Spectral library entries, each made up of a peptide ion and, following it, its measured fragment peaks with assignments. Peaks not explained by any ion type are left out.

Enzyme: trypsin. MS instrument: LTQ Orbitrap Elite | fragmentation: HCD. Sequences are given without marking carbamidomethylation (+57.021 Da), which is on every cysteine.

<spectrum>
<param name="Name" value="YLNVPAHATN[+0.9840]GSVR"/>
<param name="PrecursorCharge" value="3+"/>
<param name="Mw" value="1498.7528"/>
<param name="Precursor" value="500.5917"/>
<MZ>136.076 175.120 228.134 249.160 418.241 421.711 505.755 533.269 555.293 612.310 634.320 668.848 669.351 705.352 1010.504</MZ>
<intensity>100 24 9 52 11 33 75 15 14 16 13 10 14 24 33</intensity>
<ann>"immonium Y" "y1" "int. LN" "a2" "y4" "y8++" "y10++" "y5" "y11++" "y12++" "y6" "y13++" "y13++ M+1" "y7" "y10"</ann>
</spectrum>
P(correct): 0.99

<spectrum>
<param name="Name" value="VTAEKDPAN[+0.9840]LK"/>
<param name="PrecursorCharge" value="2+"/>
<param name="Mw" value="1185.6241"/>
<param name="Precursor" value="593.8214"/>
<MZ>129.102 130.087 147.113 173.129 183.112 201.124 242.186 254.150 260.197 329.183 401.207 444.212 493.764 543.317 544.291 584.811 585.313 644.326 786.441 812.425 915.489 927.452 986.517</MZ>
<intensity>100 22 59 27 19 26 8 14 48 8 12 14 31 66 45 12 15 27 19 20 13 29 39</intensity>
<ann>"y1-H2O" "y1-NH3" "y1" "a2" "b2-H2O" "b2" "y2-H2O" "b3-H2O" "y2" "int. AEK" "b4" "int. AEKD" "y9++" "y5" "y10++" "precursor-H2O++" "precursor-NH3++" "b6" "y7" "b8" "y8" "b9" "y9"</ann>
</spectrum>
P(correct): 0.99